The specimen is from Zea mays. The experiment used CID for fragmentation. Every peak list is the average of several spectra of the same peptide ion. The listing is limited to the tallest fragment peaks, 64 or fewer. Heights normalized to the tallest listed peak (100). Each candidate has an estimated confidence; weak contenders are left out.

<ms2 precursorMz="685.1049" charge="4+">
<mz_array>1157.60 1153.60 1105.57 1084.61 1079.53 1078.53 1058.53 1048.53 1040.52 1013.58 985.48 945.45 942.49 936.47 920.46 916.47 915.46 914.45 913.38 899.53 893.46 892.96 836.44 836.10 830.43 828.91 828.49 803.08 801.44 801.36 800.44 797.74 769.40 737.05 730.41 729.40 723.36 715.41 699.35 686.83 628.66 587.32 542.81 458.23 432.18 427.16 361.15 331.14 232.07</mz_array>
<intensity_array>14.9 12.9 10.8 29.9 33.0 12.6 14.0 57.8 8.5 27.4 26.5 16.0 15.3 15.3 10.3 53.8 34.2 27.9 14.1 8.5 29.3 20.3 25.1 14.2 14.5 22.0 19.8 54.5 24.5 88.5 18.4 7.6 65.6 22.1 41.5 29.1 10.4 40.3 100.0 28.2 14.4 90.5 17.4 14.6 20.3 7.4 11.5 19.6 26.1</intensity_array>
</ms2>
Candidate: AC[Carbamidomethyl]VTPLPDVKDENDVAGGAIKPFPAR (near certain, 99%)
Elemental formula: C120H193N33O38S
Calculated mass: 2736.3905 Da
Bond coverage: 14 of 25
Order taken from the database: A1-C2, P7-D8, D11-V15, P22-R26
Interpreted peaks:
232.07: b2+
331.14: b3+
361.15: int C[Carbamidomethyl]VT
432.18: b4+
542.81: y11++
587.32: y5+
628.66: y18+++
699.35: y20+++
715.41: y6+
737.05: y21+++
769.40: y22+++
803.08: y23+++
828.49: y7+
828.91: y16++
836.10: y24+++
836.44: y24+++ 13C
892.96: y17++
893.46: y17++ 13C
899.53: y8+
942.49: y18++
1013.58: y10+
1048.53: y20++
1084.61: y11+
1153.60: y22++